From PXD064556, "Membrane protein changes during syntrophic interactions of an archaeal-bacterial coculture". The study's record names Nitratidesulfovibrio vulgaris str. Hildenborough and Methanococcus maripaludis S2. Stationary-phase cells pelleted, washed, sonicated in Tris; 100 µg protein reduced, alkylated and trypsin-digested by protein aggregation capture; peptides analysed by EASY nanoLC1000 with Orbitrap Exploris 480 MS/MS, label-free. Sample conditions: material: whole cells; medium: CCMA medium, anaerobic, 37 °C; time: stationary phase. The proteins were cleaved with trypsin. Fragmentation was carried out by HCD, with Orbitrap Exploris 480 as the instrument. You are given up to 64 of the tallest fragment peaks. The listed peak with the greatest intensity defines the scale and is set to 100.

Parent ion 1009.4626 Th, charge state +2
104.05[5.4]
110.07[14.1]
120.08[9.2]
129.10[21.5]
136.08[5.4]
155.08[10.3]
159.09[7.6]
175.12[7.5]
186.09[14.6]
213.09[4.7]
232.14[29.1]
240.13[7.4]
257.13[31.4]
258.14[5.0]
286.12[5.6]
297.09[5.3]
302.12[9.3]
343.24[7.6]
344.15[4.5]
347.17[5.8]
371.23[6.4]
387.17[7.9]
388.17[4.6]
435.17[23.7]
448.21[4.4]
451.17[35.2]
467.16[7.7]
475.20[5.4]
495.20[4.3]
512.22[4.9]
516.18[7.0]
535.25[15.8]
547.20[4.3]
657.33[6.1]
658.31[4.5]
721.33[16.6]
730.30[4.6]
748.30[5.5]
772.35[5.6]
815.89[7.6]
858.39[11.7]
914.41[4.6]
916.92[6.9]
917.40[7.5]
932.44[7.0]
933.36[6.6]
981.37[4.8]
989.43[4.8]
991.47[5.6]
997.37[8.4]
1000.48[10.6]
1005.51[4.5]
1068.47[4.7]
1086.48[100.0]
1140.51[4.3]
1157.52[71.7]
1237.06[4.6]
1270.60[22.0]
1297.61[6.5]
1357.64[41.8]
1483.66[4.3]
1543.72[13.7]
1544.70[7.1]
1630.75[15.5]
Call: GQAMSWSIAPMHWSTDGR, 99%
Mods: none
Formula: C87H128N26O26S2
Bonds covered: 16 of 17
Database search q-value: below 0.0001
Matched peaks: imm(M) (104.05); imm(H) (110.07); imm(W) (159.09); y1+ (175.12); b2+ (186.09); y2+ (232.14); b3+ (257.13); y3+ (347.17); b4+ (388.17); y4+ (448.21); b5+ (475.20); y5+ (535.25); y6+ (721.33); b7-H2O+ (730.30); b7+ (748.30); y13++ (772.35); y14++ (815.89); y7+ (858.39); b9-H2O+ (914.41); y16++ (916.92); b9+ (932.44); y8+ (989.43); y9-H2O+ (1068.47); y9+ (1086.48); y10-NH3+ (1140.51); y10+ (1157.52); y11+ (1270.60); y12+ (1357.64); b13+ (1483.66); y13+ (1543.72); y14+ (1630.75)